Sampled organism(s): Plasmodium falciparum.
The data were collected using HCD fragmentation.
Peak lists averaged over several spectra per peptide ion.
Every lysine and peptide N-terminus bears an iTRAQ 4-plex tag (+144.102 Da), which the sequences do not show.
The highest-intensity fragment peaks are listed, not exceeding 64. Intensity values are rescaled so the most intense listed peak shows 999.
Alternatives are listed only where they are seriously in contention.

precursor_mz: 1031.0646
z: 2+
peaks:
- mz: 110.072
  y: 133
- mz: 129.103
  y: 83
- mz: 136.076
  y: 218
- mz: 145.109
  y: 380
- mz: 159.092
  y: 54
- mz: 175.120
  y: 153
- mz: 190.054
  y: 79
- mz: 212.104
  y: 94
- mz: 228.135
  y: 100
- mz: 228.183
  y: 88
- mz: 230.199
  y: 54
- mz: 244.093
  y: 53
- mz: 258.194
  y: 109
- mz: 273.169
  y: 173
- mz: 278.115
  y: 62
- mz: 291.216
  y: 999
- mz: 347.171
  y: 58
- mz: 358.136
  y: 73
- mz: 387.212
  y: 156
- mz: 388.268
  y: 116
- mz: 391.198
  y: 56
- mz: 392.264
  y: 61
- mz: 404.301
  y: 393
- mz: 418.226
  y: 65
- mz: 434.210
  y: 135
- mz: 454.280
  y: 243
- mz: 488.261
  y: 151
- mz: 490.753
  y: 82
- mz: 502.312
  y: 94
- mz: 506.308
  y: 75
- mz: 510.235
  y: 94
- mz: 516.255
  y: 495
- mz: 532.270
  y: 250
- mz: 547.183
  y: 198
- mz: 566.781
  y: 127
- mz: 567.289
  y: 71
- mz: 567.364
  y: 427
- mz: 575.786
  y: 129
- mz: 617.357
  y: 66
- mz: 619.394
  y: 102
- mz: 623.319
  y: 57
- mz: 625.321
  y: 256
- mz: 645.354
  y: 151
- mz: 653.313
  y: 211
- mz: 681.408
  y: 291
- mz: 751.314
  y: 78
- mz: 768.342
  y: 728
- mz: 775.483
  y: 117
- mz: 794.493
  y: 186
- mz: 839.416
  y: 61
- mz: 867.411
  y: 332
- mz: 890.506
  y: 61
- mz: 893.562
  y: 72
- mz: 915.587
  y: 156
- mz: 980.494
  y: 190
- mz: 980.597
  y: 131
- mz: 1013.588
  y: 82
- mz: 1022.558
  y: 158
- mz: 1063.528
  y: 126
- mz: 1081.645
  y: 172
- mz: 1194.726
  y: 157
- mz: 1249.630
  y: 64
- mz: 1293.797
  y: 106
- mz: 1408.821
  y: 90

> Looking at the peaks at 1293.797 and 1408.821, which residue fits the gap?
The step is 115.024; aspartate (D) has residue mass 115.027 and matches it.

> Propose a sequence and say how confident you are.
  QNEHDVLTSVLNYLK, probability 0.99

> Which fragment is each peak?
291.216 is y1; 768.342 is b5; 516.255 is b3; 567.364 is y3; 404.301 is y2; 145.109 is tag ion; 867.411 is b6; 681.408 is y4; 625.321 is b10-H2O++; 532.270 is b8-H2O++; 136.076 is imm(Y); 653.313 is b4; 980.494 is b7; 794.493 is y5; 273.169 is b1; 1081.645 is y8; 1022.558 is precursor-NH3++; 1194.726 is y9; 387.212 is b2; 488.261 is a3; 110.072 is imm(H); 980.597 is y7; 575.786 is b9-H2O++; 1063.528 is b8-H2O; 1293.797 is y10; 228.135 is internal-LN; 1408.821 is y11; 490.753 is b7++; 751.314 is b5-NH3; 893.562 is y6; 1249.630 is b10-H2O; 278.115 is internal-NY; 839.416 is a6; 391.198 is internal-LNY; 244.093 is internal-NE